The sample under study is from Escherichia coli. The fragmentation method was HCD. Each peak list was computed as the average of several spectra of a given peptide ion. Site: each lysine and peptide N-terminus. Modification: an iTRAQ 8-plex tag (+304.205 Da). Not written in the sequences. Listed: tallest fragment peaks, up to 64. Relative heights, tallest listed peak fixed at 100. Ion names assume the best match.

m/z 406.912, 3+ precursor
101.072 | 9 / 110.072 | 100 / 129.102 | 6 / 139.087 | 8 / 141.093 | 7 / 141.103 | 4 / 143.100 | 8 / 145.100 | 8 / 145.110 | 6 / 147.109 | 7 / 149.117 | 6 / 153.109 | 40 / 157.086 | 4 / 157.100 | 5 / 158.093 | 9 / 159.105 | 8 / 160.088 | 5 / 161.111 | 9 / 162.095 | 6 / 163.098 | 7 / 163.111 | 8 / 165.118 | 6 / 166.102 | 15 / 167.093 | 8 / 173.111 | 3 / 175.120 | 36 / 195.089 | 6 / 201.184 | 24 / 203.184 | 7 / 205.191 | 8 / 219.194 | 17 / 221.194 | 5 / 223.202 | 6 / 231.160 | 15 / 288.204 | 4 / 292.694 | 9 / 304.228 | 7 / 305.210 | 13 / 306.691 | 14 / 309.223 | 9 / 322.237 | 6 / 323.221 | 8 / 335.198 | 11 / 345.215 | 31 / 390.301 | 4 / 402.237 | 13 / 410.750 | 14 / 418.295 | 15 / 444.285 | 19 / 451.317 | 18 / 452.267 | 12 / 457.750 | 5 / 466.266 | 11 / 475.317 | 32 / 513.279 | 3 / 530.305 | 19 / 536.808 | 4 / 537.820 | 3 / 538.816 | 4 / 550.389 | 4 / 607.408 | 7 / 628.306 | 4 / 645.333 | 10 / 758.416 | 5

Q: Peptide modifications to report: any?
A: None.

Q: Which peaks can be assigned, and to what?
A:
y1 175.120
y2 288.204
y4 530.305
y5 645.333
y6 758.416
b1^2 231.160
b3^2 345.215
b4^2 402.237
b5^2 466.266
y1-NH3 158.093
y4-NH3 513.279
y5-NH3 628.306
b5-NH3^2 457.750
Imm-Q 101.072
cleaved tag 305.210

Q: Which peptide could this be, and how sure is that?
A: RIDNQLR [firm, 99%]

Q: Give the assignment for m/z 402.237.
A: The peak at m/z 402.237 is the ion b4^2, which here means the first 4 residues (RIDN), charge 2+.

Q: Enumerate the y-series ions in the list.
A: y1, y2, y4, y5 and y6.